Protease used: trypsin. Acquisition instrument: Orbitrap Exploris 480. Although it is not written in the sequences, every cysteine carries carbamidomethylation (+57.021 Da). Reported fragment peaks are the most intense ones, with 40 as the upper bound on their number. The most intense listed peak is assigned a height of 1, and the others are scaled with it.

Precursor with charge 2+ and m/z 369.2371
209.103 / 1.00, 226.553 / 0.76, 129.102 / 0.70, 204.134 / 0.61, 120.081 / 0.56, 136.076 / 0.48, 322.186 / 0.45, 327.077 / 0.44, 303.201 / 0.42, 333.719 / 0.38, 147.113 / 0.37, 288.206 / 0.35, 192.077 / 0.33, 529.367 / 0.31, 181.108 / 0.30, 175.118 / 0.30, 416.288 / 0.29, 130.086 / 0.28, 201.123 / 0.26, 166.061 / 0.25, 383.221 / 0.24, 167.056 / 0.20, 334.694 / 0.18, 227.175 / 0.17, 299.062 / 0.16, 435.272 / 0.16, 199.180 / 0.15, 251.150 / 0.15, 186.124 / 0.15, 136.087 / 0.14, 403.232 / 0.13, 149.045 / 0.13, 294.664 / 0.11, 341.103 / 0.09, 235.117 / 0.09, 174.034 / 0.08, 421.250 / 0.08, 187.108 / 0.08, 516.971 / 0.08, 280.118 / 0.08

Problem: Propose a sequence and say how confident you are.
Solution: AHILVGK, firm

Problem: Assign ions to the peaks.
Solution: 147.113 = y_1 +K, 204.134 = y_2 +G, 303.201 = y_3 +V, 416.288 = y_4 +L, 529.367 = y_5 +I, 333.719 = y_6 2+ +H, 209.103 = b_2 +AH, 322.186 = b_3 +I, 435.272 = b_4 +L, 129.102 = y_1-H2O, 130.086 = y_1-NH3, 186.124 = y_2-H2O, 187.108 = y_2-NH3, 181.108 = a_2, 199.180 = internal IL-CO, 227.175 = internal IL, 251.150 = internal HI

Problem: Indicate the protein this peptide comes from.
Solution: GDP-mannose 4,6-dehydratase (gmd, A0ABX5QTE7), residues 203 to 209.

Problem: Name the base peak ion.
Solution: Assignment for m/z 209.103: b_2, i.e. the first 2 residues (AH), charge 1+.

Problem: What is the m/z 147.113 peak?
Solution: Assignment for m/z 147.113: y_1, i.e. the last residue (K), charge 1+.